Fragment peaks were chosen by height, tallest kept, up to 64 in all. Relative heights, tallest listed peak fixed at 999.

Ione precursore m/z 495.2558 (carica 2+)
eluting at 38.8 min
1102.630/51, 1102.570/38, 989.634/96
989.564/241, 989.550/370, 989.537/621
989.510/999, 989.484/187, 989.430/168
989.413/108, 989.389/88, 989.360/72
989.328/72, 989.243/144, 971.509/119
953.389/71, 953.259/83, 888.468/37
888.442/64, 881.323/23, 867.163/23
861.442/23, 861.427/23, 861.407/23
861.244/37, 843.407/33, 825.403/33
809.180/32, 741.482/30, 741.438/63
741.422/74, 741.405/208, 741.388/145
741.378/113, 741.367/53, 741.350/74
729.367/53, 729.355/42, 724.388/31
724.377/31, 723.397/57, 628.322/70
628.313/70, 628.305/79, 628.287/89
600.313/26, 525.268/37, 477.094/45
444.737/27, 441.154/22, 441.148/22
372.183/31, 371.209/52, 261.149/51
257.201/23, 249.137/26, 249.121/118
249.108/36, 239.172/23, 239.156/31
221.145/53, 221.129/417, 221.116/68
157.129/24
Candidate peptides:
1. TFLTHENK	80%
Identified fragments:
1102.630/51 [?], 1102.570/38 [?], 989.634/96 [?]
989.564/241 [?], 989.550/370 [?], 989.537/621 [?]
989.510/999 [precursor], 989.484/187 [?], 989.430/168 [?]
989.413/108 [?], 989.389/88 [?], 989.360/72 [?]
989.328/72 [?], 989.243/144 [?], 971.509/119 [?]
953.389/71 [?], 953.259/83 [?], 888.468/37 [y7]
888.442/64 [?], 881.323/23 [?], 867.163/23 [?]
861.442/23 [?], 861.427/23 [?], 861.407/23 [?]
861.244/37 [?], 843.407/33 [b7], 825.403/33 [b7-H2O]
809.180/32 [?], 741.482/30 [?], 741.438/63 [?]
741.422/74 [?], 741.405/208 [?], 741.388/145 [y6]
741.378/113 [?], 741.367/53 [?], 741.350/74 [?]
729.367/53 [?], 729.355/42 [b6], 724.388/31 [?]
724.377/31 [?], 723.397/57 [?], 628.322/70 [?]
628.313/70 [?], 628.305/79 [y5], 628.287/89 [?]
600.313/26 [b5], 525.268/37 [?], 477.094/45 [?]
444.737/27 [y7++], 441.154/22 [?], 441.148/22 [?]
372.183/31 [y3-H2O], 371.209/52 [?], 261.149/51 [?]
257.201/23 [?], 249.137/26 [?], 249.121/118 [b2]
249.108/36 [?], 239.172/23 [?], 239.156/31 [?]
221.145/53 [?], 221.129/417 [a2], 221.116/68 [?]
157.129/24 [?]

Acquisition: Source organism: Gossypium hirsutum. The protein sample was treated with trypsin for digestion. The data come from TripleTOF 6600.